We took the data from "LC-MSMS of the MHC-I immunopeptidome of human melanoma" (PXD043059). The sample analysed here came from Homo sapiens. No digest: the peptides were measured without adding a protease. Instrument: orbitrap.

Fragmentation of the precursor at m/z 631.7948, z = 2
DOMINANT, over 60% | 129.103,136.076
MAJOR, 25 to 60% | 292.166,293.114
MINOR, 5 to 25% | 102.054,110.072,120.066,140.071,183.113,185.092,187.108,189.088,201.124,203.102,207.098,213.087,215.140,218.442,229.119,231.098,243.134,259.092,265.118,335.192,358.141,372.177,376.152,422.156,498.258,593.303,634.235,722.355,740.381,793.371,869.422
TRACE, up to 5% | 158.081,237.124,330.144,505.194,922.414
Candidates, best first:
* ETYEEIYKST (0.99)
Molecular formula: C56H83N11O22; Theoretical neutral mass: 1261.5714 Da; Precursor error: +2.9 ppm; Explained intensity: 66%; Bonds covered: 7 of 9; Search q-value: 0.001; Protein's organism: Homo sapiens; Neutral mass: 1261.575 Da
Identified fragments:
m/z 120.07: y1
m/z 207.10: y2
m/z 335.19: y3
m/z 498.26: y4
m/z 740.38: y6
m/z 869.42: y7
m/z 231.10: b2
m/z 189.09: y2-H2O
m/z 213.09: b2-H2O
m/z 376.15: b3-H2O
m/z 505.19: b4-H2O
m/z 634.24: b5-H2O
m/z 102.05: a1
m/z 203.10: a2
m/z 215.14: EI-CO internal
m/z 237.12: TY-CO internal
m/z 243.13: EI internal
m/z 259.09: EE internal
m/z 265.12: TY internal
m/z 292.17: YK internal
m/z 293.11: YE internal
m/z 372.18: EEI internal
m/z 422.16: YEE internal
m/z 136.08: immonium Y